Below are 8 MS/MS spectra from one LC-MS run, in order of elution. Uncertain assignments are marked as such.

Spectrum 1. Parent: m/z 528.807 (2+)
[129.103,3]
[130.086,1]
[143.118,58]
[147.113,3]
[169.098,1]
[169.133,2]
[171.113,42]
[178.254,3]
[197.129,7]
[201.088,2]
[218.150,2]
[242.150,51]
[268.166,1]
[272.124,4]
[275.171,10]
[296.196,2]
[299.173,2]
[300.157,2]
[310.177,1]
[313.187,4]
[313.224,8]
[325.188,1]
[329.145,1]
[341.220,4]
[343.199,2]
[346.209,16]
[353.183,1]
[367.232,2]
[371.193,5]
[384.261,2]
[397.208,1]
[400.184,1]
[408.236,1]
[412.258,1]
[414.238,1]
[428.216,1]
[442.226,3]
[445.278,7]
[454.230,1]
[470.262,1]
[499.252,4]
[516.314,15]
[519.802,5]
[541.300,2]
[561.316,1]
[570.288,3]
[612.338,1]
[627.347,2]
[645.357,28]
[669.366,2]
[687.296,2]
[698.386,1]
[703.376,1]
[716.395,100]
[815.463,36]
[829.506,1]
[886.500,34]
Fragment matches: y1 +K at 147.113; y2 +A at 218.150; y3 +G at 275.171; y4 +A at 346.209; y5 +V at 445.278; y6 +A at 516.314; y7 +E at 645.357; y8 +A at 716.395; y9 +V at 815.463; y9(2+) at 408.236; y10 +A at 886.500; b2 +GL at 171.113; b3 +A at 242.150; b4 +V at 341.220; b5 +A at 412.258; b6 +E at 541.300; b7 +A at 612.338; y1-18 at 129.103; y1-17 at 130.086; y7-18 at 627.347; y8-18 at 698.386; a2 at 143.118; a4 at 313.224; a5 at 384.261; parent-18(2+) at 519.802; int(AE) at 201.088; int(AEA) at 272.124; int(AVAG) at 299.173; int(VAE) at 300.157; int(AVAE) at 371.193
Interpretation: GLAVAEAVAGAK
Probability: 0.99
Formula: C46H81N13O15; Explained intensity: 89%; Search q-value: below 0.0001

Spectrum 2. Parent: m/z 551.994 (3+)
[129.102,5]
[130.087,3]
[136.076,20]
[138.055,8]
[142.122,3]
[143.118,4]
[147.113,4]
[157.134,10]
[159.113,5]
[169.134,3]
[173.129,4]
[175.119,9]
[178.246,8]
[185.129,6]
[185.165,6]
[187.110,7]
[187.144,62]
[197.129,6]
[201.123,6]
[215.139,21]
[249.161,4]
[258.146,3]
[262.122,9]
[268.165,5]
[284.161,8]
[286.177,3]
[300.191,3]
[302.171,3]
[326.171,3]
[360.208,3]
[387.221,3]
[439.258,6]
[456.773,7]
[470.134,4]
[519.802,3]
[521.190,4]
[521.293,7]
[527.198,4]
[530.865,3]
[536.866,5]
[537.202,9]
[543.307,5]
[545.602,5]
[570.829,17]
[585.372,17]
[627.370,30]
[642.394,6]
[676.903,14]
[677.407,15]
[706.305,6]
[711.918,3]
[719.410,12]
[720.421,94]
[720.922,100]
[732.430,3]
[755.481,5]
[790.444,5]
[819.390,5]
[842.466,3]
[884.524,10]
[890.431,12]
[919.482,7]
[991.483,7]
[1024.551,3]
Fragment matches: y1 +R at 175.119; y6 at 642.394; y8(2+) +NR at 456.773; y9(2+) +E at 521.293; y10(2+) +V at 570.829; y11(2+) +L at 627.370; y12(2+) +V at 676.903; y13(2+) +S at 720.421; b2 +TL at 215.139; b3 +S at 302.171; y9-17 at 1024.551; b2-18 at 197.129; b3-18 at 284.161; a2 at 187.144; int(LS-28) at 173.129; int(LS) at 201.123; int(LSV) at 300.191; y12(2+) isotope at 677.407; y13(2+) isotope at 720.922
Interpretation: TLSVLVENRPGVLTR
Probability: 0.99
Formula: C72H128N22O22; Explained intensity: 61%; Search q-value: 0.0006

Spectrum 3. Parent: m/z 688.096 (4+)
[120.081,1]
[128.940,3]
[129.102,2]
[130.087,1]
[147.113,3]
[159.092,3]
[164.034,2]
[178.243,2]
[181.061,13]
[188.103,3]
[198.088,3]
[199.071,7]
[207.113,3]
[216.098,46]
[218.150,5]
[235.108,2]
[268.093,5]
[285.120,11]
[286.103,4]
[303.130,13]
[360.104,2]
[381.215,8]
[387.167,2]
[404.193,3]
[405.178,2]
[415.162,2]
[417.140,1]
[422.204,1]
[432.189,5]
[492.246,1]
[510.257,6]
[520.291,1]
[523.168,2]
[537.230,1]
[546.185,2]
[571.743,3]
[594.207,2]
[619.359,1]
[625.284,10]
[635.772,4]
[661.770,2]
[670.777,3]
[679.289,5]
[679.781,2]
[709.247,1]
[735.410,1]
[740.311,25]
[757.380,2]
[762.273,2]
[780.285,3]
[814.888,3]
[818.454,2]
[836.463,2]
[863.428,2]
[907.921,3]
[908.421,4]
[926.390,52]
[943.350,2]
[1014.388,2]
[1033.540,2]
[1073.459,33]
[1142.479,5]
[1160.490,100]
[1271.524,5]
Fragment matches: y4 at 520.291; y5 +V at 619.359; y7 +ED at 863.428; y9 +AV at 1033.540; y14(2+) at 757.380; y15(2+) +D at 814.888; y17(2+) +GE at 907.921; b8 at 735.410; b9 +T at 836.463; b9-18 at 818.454; y17(2+) isotope at 908.421
Interpretation: IAATHAGLTVGEDGASHQAVEDVTLMR
Probability: 0.90
Formula: C115H189N35O41S; Explained intensity: 6%; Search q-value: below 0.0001
Looks chimeric with: SQSFWDDEYAK (2+), giving y1 at 147.113; b2 at 216.098; y2 at 218.150; b3 at 303.130; y3 at 381.215; y4 at 510.257; y5 at 625.284; y6 at 740.311; y7 at 926.390; y8 at 1073.459; y9 at 1160.490

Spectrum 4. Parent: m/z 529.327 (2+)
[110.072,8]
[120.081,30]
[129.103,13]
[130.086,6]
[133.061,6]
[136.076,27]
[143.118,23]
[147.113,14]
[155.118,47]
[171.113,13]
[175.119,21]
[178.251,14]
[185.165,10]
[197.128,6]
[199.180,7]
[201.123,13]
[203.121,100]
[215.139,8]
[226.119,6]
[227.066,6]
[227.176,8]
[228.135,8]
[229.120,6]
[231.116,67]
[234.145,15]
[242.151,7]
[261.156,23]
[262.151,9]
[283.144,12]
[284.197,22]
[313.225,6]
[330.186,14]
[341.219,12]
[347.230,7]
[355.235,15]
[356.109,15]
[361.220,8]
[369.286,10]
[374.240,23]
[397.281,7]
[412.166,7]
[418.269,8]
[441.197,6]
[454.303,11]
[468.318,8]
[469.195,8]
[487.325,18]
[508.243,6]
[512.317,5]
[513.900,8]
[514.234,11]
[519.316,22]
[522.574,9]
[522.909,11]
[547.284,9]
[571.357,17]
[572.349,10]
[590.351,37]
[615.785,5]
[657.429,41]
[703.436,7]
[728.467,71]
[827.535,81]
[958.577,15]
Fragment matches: y1 +K at 147.113; y2 +N at 261.156; y3 +I at 374.240; y4 +I at 487.325; y6 +GI at 657.429; y7 +A at 728.467; y8 +V at 827.535; y9 +M at 958.577; b2 +VM at 231.116; b3 +V at 330.186; y1-18 at 129.103; y1-17 at 130.086; a2 at 203.121; int(VA-28) at 143.118; int(VA) at 171.113; int(II-28) at 199.180; int(II) at 227.176; int(IN) at 228.135; int(AGI) at 242.151; int(GII) at 284.197; int(IIN) at 341.219; int(AGII) at 355.235; int(GIII) at 397.281; int(IIIN) at 454.303
Interpretation: VMVAGIIINK
Probability: 0.50
Close rivals: VMVAGLIINK [0.50]
Leucine and isoleucine cannot be told apart here.

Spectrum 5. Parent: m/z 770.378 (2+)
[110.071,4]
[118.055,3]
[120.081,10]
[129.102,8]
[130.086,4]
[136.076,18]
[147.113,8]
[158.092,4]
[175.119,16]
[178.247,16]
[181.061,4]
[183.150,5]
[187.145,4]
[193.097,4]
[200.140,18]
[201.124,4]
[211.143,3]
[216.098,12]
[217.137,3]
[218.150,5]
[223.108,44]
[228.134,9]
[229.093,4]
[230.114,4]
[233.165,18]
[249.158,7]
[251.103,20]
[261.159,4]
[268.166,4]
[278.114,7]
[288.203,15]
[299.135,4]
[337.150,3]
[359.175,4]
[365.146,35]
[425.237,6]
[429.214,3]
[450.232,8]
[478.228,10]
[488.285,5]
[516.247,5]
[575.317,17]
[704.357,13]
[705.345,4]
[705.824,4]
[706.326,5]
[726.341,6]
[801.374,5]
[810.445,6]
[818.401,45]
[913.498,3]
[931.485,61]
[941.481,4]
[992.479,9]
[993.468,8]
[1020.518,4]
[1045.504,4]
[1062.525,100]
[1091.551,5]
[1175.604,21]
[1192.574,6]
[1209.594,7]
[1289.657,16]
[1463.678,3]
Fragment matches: y1 +R at 175.119; y2 +I at 288.203; y4 +AE at 488.285; y5 +S at 575.317; y6 +E at 704.357; y7 +N at 818.401; y8 +L at 931.485; y9 +M at 1062.525; y10 +I at 1175.604; y11 +N at 1289.657; b2 +SY at 251.103; b3 +N at 365.146; b4 +I at 478.228; y1-17 at 158.092; y7-17 at 801.374; y9-17 at 1045.504; a2 at 223.108; a3 at 337.150; a4 at 450.232; int(NI-28) at 200.140; int(NI) at 228.134; int(YN) at 278.114; int(NIM) at 359.175; Y immonium at 136.076
Interpretation: SYNIMLNESAEIR
Probability: 0.99
Formula: C65H106N18O23S; Explained intensity: 68%; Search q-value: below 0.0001

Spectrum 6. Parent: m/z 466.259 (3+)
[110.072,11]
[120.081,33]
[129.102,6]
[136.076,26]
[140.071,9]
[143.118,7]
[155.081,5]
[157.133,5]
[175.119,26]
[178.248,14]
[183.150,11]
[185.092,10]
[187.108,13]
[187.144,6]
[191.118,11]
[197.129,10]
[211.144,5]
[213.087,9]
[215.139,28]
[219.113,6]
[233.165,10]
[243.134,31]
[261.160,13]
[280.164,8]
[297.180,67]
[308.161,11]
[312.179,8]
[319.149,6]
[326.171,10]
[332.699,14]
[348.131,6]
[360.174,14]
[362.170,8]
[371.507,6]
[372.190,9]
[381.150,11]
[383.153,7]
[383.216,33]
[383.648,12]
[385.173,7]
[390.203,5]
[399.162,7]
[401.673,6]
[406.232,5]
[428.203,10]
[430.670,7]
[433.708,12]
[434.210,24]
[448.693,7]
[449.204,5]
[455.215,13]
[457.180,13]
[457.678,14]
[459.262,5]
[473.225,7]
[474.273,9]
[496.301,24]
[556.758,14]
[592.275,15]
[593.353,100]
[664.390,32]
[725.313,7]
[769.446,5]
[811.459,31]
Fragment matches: y1 +R at 175.119; y2 +H at 312.179; y3 +A at 383.216; y4 +L at 496.301; y5 +P at 593.353; y5(2+) at 297.180; y6 +A at 664.390; y6(2+) at 332.699; y7 +F at 811.459; y7(2+) at 406.232; b4 at 473.225; b2-18 at 213.087; b3-18 at 326.171; b4-18 at 455.215; int(PL-28) at 183.150; int(TL-28) at 187.144; int(FA-28) at 191.118; int(TL-18) at 197.129; int(PL) at 211.144; int(TL) at 215.139; int(FA) at 219.113; int(IF-28) at 233.165; int(LE) at 243.134; int(IF) at 261.160; int(EIF-18) at 372.190; int(EIF) at 390.203; H immonium at 110.072; F immonium at 120.081
Interpretation: ETLEIFAPLAHR
Probability: 0.99
Formula: C64H101N17O18; Explained intensity: 62%; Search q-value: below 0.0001

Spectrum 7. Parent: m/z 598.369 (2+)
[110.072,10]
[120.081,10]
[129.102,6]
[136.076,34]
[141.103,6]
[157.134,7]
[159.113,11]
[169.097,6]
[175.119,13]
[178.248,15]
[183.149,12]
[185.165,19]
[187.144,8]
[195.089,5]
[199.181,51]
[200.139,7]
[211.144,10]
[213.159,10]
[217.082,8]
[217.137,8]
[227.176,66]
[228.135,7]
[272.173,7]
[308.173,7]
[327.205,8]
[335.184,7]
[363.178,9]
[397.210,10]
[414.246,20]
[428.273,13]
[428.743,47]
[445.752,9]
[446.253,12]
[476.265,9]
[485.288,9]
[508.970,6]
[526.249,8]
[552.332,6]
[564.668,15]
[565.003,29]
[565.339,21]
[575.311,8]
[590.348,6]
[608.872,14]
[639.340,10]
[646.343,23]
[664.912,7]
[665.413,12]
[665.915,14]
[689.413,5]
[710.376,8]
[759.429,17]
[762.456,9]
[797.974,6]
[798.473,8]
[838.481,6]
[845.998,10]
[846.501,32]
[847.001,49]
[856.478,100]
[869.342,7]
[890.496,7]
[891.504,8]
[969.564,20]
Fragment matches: y5 at 575.311; y6 +A at 646.343; y7 +L at 759.429; y8 +P at 856.478; y8(2+) at 428.743; y9 +L at 969.564; y9(2+) at 485.288; b2 +LL at 227.176; y1-18 at 129.102; y2-18 at 200.139; y8-18 at 838.481; a2 at 199.181; int(PLAD) at 397.210; int(PLADE) at 526.249; int(PLADEL) at 639.340
Interpretation: LLLPLADELAK
Probability: 0.99
Formula: C56H98N12O16; Explained intensity: 40%; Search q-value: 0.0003

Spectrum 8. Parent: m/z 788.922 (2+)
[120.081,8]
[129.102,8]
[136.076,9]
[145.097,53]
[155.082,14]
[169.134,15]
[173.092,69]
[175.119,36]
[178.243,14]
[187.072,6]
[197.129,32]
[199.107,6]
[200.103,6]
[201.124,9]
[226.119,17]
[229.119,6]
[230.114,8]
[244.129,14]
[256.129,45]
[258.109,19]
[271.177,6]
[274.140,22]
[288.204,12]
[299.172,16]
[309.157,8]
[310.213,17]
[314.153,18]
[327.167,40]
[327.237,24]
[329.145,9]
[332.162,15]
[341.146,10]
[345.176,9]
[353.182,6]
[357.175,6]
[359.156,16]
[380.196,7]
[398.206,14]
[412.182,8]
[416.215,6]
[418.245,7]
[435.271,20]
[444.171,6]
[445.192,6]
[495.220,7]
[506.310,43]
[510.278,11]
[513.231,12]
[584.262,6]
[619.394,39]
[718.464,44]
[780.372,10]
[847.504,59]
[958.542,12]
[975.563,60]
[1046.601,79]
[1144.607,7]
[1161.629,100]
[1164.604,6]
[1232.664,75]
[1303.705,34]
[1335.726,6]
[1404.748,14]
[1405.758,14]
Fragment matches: y1 +R at 175.119; y2 +I at 288.204; y3 +F at 435.271; y4 +A at 506.310; y5 +I at 619.394; y6 +V at 718.464; y7 +E at 847.504; y8 +Q at 975.563; y9 +A at 1046.601; y10 +D at 1161.629; y11 +A at 1232.664; y12 +A at 1303.705; y13 +T at 1404.748; b2 +TA at 173.092; b3 +T at 274.140; b4 +A at 345.176; b5 +A at 416.215; y2-17 at 271.177; y3-17 at 418.245; y8-17 at 958.542; y10-17 at 1144.607; b2-18 at 155.082; b3-18 at 256.129; b4-18 at 327.167; b5-18 at 398.206; b6-18 at 513.231; b7-18 at 584.262; a2 at 145.097; int(AD) at 187.072; int(AQ) at 200.103; int(EV-28) at 201.124; int(ATA-18) at 226.119; int(EV) at 229.119; int(QE-28) at 230.114; int(ATA) at 244.129; int(QE) at 258.109; int(AQE) at 329.145; int(QEV) at 357.175; int(TAAD) at 359.156; int(DAQE) at 444.171; F immonium at 120.081; y13 isotope at 1405.758
Interpretation: TATAADAQEVIAFIR
Probability: 0.99
Formula: C69H113N19O23; Explained intensity: 81%; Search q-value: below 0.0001

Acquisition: Sampled organism(s): Moorella thermoacetica ATCC 39073. Experimental condition: strain: ATCC 39073. The sample was digested using trypsin. Acquisition: HCD on Orbitrap Fusion Lumos.